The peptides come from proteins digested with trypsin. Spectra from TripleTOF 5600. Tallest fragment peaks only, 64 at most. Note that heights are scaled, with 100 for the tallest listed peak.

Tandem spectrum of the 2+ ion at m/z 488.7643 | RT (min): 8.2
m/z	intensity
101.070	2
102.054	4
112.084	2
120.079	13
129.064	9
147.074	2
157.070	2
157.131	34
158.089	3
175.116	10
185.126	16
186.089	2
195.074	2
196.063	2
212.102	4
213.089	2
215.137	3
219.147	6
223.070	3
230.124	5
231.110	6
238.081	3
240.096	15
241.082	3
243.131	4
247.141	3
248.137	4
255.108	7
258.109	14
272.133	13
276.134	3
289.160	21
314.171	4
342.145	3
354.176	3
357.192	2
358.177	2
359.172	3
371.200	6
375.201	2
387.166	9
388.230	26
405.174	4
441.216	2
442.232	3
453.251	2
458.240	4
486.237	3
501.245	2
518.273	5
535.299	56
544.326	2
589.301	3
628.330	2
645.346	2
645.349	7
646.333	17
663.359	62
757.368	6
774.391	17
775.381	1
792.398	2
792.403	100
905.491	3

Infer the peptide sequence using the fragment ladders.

The precursor ion at m/z 488.7643 carries charge 2+, so its neutral mass is 975.514 Da.

From a start of water plus a proton (19.018), the y ions read from the C-terminal end:
y1 175.116: +156.098 = R
y2 289.160: +114.044 = N
y3 388.230: +99.070 = V
y4 535.299: +147.069 = F
y5 663.359: +128.060 = Q
y6 792.398: +129.039 = E
y7 905.491: +113.093 = L/I
What remains between the final y ion and the whole peptide (MH+)? 71.03 = A

b ions: N-terminus first, starting mass one proton (1.007):
b2 185.126: +184.119 = tentatively A + L/I, order unknown
b3 314.171: +129.045 = E
b4 442.232: +128.061 = Q
b5 589.301: +147.069 = F
Last b ion to whole peptide (MH+, less water): 369.21 = an unassigned stretch

The spectrum is assigned to ALEQFVNR, calculated mass 975.514 Da. The ladders do not distinguish L from I.

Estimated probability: 99%
Peaks accounted for: 101.070 = imm Q; 102.054 = imm E; 120.079 = imm F; 157.131 = a2; 175.116 = y1; 185.126 = b2; 240.096 = internal EQ-18; 248.137 = internal QF-28; 258.109 = internal EQ; 272.133 = y2-17; 276.134 = internal QF; 289.160 = y2; 314.171 = b3; 371.200 = y3-17; 375.201 = internal QFV; 387.166 = internal EQF-18; 388.230 = y3; 405.174 = internal EQF; 442.232 = b4; 453.251 = y7^2+; 518.273 = y4-17; 535.299 = y4; 589.301 = b5; 646.333 = y5-17; 663.359 = y5; 774.391 = y6-18; 775.381 = y6-17; 792.398 = y6; 905.491 = y7